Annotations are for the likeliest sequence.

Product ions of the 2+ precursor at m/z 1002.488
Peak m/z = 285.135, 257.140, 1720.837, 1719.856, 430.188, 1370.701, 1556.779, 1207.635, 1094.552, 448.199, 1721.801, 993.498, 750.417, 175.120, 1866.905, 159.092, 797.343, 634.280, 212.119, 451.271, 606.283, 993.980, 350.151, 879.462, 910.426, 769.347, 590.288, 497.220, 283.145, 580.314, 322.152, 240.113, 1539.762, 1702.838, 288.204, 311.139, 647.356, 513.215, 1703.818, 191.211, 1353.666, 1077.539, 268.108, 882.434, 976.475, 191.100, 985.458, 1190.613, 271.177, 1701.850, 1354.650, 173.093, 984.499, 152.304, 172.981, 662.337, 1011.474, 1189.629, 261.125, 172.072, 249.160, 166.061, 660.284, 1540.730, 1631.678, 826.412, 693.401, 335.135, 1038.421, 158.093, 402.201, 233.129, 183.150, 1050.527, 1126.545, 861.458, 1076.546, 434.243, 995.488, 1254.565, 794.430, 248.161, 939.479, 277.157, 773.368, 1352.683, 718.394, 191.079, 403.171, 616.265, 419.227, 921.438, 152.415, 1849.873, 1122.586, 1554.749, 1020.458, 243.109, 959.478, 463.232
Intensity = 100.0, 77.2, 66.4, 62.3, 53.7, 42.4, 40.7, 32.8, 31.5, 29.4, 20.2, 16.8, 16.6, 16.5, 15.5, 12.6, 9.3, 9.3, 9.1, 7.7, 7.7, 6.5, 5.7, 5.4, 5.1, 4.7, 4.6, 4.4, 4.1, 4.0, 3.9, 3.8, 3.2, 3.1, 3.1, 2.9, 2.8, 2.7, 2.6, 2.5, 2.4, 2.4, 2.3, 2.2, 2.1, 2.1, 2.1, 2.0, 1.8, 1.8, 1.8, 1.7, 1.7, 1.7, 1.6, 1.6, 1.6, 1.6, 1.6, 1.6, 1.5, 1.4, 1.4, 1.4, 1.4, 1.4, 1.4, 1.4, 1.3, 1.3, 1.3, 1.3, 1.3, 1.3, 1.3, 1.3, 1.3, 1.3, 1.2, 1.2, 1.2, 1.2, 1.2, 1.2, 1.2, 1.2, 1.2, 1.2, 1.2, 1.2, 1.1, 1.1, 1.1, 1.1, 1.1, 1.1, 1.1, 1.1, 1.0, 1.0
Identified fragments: y1 +R 175.120, y2 +L 288.204, y3 +Y 451.271, y4 +E 580.314, y5 +I 693.401, y6 +G 750.417, y7 +E 879.462, y8 +N 993.498, y9 +T 1094.552, y10 +L 1207.635, y11 +Y 1370.701, y12 +W 1556.779, y13 +Y 1719.856, y14 +F 1866.905, b2 +HF 285.135, b3 +Y 448.199, b4 +W 634.280, b5 +Y 797.343, b6 +L 910.426, b7 +T 1011.474, b9 +NE 1254.565, y1-NH3 158.093, y2-NH3 271.177, y3-NH3 434.243, y8-NH3 976.475, y9-H2O 1076.546, y10-H2O 1189.629, y10-NH3 1190.613, y11-H2O 1352.683, y11-NH3 1353.666, y12-NH3 1539.762, y14-NH3 1849.873, b3-H2O 430.188, b4-H2O 616.265, a2 257.140, a4 606.283, a5 769.347, a6 882.434, precursor-NH3^2+ 993.980, int. YL-CO 249.160, int. YL 277.157, int. FY-CO 283.145, int. FY 311.139, int. YW 350.151, int. WYL 463.232, int. FYW 497.220, int. YWY 513.215, int. FYWY 660.284, imm. W 159.092
Best candidate: HFYWYLTNEGIEYLR
ID confidence: 0.99
Modified residues: none
Chemical formula: C97H130N22O25
Explained intensity: 79%
Backbone bonds with an ion: 14 of 14
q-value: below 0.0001
Protein match: Ribosomal protein S10 (RpS10, Q5UAN4)
Position in protein: 64-78
Organism: Bombyx mori
Order not fixed by the main ion series: none

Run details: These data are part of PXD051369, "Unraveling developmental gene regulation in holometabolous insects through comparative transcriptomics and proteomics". Organism: Bombyx mori. Conditions of this sample: material: whole animal; time: pupa, day 3 post-pupation; stage: pupa. Protease: trypsin. Setup: Orbitrap Exploris 480, HCD.